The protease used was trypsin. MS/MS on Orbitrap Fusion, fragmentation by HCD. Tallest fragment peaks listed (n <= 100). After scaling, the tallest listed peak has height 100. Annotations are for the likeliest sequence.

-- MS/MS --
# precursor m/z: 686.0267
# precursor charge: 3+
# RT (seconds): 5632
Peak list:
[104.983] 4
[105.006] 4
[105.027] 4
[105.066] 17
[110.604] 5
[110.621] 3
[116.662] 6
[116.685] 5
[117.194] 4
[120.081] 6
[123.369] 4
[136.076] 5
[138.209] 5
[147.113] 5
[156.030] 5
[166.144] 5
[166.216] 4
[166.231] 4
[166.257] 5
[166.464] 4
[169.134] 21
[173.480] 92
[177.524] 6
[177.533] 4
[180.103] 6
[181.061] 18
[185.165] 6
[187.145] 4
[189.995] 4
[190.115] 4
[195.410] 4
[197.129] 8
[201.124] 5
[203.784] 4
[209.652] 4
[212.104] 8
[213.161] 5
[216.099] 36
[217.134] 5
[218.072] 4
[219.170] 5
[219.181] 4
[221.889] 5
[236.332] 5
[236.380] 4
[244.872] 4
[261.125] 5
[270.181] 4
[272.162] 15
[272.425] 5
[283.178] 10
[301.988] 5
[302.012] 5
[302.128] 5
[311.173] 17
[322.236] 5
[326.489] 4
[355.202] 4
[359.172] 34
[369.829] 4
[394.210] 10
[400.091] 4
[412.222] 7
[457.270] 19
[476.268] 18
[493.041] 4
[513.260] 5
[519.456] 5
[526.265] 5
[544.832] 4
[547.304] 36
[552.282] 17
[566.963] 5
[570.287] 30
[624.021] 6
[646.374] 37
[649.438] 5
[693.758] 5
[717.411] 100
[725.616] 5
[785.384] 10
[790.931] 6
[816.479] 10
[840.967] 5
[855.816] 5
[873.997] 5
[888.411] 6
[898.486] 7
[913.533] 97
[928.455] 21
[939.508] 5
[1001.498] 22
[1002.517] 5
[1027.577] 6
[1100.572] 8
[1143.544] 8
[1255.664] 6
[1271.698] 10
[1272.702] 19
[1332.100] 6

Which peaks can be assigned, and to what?
476.27 y4, 547.30 y5 +A, 646.37 y6 +V, 717.41 y7 +A, 816.48 y8 +V, 913.53 y9 +P, 457.27 y9^2, 1027.58 y10 +N, 1271.70 y12 +PF, 216.10 b2 +SQ, 526.27 b6, 785.38 b9 +TSA, 1143.54 b12 +PFN, 212.10 internal PGG, 270.18 internal VAV, 311.17 internal NPV, 359.17 internal PFN, 412.22 internal PGGVT, 120.08 F immonium

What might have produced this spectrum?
{"SQPGGVTSAPFNPVAVAVAMR": "99%"}

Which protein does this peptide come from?
Pyruvate ferredoxin oxidoreductase, beta subunit (porB, Q72BR4), residues 142 to 162.

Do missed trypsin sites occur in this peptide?
Zero.